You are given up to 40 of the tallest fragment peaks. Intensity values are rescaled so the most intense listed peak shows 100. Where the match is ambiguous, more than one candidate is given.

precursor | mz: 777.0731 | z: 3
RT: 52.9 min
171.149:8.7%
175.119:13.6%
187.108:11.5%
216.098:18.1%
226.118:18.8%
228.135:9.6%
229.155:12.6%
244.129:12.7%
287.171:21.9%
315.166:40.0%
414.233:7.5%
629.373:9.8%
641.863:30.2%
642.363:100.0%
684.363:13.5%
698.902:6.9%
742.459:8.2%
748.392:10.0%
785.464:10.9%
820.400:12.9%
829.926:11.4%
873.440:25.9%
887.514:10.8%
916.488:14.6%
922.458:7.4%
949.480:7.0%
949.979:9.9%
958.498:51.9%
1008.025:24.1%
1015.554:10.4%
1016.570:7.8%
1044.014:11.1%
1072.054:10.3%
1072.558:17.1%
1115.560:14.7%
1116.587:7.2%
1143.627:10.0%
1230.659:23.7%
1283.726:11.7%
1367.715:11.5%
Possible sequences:
  VSGAVGLSYGAHSNLC(+71.04)INQIVR (0.99)
Explained intensity: 61%
Bonds covered: 14 of 21
Protein's organism: Bos taurus
Assignments:
y1 +R 175.119
y5 629.373
y6 +I 742.459
y9 +NLC(+71.04) 1143.627
y10 +S 1230.659
y11 +H 1367.715
y11 2+ 684.363
y13 2+ +GA 748.392
y14 2+ +Y 829.926
y15 2+ +S 873.440
y17 2+ +GL 958.498
y18 2+ +V 1008.025
y20 2+ +GA 1072.054
y21 2+ +S 1115.560
b2 +VS 187.108
b3 +G 244.129
b4 +A 315.166
b5 +V 414.233
y17-H2O 2+ 949.480
y17-NH3 2+ 949.979
b3-H2O 226.118
a4 287.171
SGA internal 216.098
NL internal 228.135
y20 2+ M+1 1072.558

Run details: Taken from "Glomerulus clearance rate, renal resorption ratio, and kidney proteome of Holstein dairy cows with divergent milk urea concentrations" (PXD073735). The specimen is from Bos taurus. Enzyme: trypsin. Note that the instrument was Q Exactive HF.